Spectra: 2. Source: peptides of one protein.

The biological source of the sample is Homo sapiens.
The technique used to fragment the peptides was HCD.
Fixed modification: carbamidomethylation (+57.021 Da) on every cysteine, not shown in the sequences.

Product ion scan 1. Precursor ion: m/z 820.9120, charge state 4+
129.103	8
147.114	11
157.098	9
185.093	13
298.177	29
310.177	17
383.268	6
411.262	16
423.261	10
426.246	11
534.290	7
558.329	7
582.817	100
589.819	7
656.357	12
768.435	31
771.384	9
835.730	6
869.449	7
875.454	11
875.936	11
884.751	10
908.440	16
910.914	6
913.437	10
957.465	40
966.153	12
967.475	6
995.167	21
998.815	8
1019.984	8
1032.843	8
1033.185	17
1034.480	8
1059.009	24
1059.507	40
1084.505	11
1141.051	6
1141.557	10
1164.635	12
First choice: SPILFAFSHLESSDGEAGRDPPAKDVMPGPR
Estimated confidence: 98%
Labelled peaks: 426.246 -> y4, 656.357 -> y6, 771.384 -> y7, 534.290 -> y10^2+, 1164.635 -> y11, 582.817 -> y11^2+, 875.454 -> y17^2+, 1019.984 -> y20^2+, 1084.505 -> y21^2+, 1141.051 -> y22^2+, 835.730 -> y24^3+, 884.751 -> y25^3+, 908.440 -> y26^3+, 957.465 -> y27^3+, 995.167 -> y28^3+, 1032.843 -> y29^3+, 185.093 -> b2, 298.177 -> b3, 411.262 -> b4, 558.329 -> b5, 1059.009 -> b20^2+, 967.475 -> y19-H2O^2+, 157.098 -> a2, 383.268 -> a4, 1033.185 -> y29^3+ 13C, 1059.507 -> b20^2+ 13C, 1141.557 -> y22^2+ 13C

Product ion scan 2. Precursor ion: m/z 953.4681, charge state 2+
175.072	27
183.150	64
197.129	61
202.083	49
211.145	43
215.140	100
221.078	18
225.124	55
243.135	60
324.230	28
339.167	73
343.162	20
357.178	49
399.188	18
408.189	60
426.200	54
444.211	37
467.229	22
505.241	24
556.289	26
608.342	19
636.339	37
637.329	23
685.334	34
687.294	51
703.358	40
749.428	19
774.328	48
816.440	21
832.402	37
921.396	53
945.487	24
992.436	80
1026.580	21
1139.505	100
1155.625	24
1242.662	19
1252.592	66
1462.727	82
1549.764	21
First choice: ELNSPILFAFSHLESSD
Estimated confidence: 99%
Labelled peaks: 221.078 -> y2, 687.294 -> y6, 774.328 -> y7, 921.396 -> y8, 992.436 -> y9, 1139.505 -> y10, 1252.592 -> y11, 1462.727 -> y13, 1549.764 -> y14, 832.402 -> y15^2+, 243.135 -> b2, 357.178 -> b3, 444.211 -> b4, 225.124 -> b2-H2O, 339.167 -> b3-H2O, 426.200 -> b4-H2O, 636.339 -> b6-H2O, 749.428 -> b7-H2O, 215.140 -> a2, 175.072 -> internal SS, 183.150 -> internal PI-CO, 202.083 -> internal NS, 211.145 -> internal PI, 324.230 -> internal PIL, 467.229 -> internal SHLE

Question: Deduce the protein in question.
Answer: Adhesion G protein-coupled receptor E5 (ADGRE5, P48960).

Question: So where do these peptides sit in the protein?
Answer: ELNSPILFAFSHLESSD (457-473), SPILFAFSHLESSDGEAGRDPPAKDVMPGPR (460-490).

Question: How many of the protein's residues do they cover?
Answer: The covered part amounts to 34 of 835 residues (4%).